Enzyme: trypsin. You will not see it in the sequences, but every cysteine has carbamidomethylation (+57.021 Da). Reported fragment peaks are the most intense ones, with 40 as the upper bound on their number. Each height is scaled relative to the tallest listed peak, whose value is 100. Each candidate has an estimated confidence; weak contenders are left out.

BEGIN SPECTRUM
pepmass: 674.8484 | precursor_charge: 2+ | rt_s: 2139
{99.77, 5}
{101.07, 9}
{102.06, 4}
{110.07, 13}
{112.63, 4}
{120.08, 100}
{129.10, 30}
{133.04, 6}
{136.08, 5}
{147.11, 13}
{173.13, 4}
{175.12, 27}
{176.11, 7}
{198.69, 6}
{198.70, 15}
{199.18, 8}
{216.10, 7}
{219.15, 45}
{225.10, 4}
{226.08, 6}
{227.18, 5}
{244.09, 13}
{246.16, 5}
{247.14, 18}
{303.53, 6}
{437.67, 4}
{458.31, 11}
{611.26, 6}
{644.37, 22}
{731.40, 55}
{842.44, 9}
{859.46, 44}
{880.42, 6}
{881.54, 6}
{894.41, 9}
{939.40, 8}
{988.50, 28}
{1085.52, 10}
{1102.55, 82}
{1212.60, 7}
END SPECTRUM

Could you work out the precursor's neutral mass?
1347.682 Da, obtained as 2 × (m/z − 1.00728).

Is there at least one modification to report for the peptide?
No modifications to list.

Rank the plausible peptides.
FVNEQSGELVAR (99%)

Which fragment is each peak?
175.12 [y1 +R], 246.16 [y2 +A], 458.31 [y4 +LV], 644.37 [y6 +GE], 731.40 [y7 +S], 859.46 [y8 +Q], 988.50 [y9 +E], 1102.55 [y10 +N], 247.14 [b2 +FV], 842.44 [y8-NH3], 219.15 [a2], 216.10 [internal QS], 226.08 [internal NE-H2O], 244.09 [internal NE], 101.07 [imm(Q)], 102.06 [imm(E)], 120.08 [imm(F)]

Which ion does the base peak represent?
Assignment for m/z 120.08: imm(F), i.e. the immonium ion of phenylalanine.

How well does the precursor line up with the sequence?
The computed m/z is 674.8464; the error is therefore +2.9 ppm.

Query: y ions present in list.
y1, y2, y4, y6, y7, y8, y9 and y10.

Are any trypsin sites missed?
No.